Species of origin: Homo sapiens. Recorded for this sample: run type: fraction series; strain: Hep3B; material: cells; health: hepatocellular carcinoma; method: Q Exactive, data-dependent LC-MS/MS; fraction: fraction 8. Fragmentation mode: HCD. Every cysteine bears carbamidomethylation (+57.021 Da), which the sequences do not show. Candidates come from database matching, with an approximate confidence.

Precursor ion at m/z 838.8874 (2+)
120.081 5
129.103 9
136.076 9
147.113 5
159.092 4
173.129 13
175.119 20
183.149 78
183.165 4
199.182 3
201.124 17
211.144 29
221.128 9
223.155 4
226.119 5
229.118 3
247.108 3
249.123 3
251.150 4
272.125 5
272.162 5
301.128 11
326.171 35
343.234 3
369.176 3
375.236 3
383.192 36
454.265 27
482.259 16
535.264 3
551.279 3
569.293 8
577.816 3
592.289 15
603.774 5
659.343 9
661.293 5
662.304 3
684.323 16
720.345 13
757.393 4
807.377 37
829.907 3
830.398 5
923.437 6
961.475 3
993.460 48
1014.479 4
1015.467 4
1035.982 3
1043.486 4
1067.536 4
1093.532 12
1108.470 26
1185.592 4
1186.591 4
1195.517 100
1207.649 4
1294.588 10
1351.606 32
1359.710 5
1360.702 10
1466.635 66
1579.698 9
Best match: PIDGVSDWSQGCSLR (99%)
Modifications: only the fixed ones
Elemental formula: C70H109N21O25S
Calculated mass: 1675.7624 Da
Observed mass: 1675.760 Da
Peak labels: 159.092: immonium W, 173.129: internal-SL-CO, 175.119: y1+, 183.149: a2+, 201.124: internal-SL, 211.144: b2+, 229.118: internal-ID, 272.125: internal-DGV, 326.171: b3+, 375.236: y3+, 383.192: b4+, 454.265: a5+, 482.259: b5+, 535.264: y4+, 551.279: b6-H2O+, 569.293: b6+, 592.289: y5+, 684.323: b7+, 720.345: y6+, 807.377: y7+, 993.460: y8+, 1195.517: y10+, 1294.588: y11+, 1351.606: y12+, 1466.635: y13+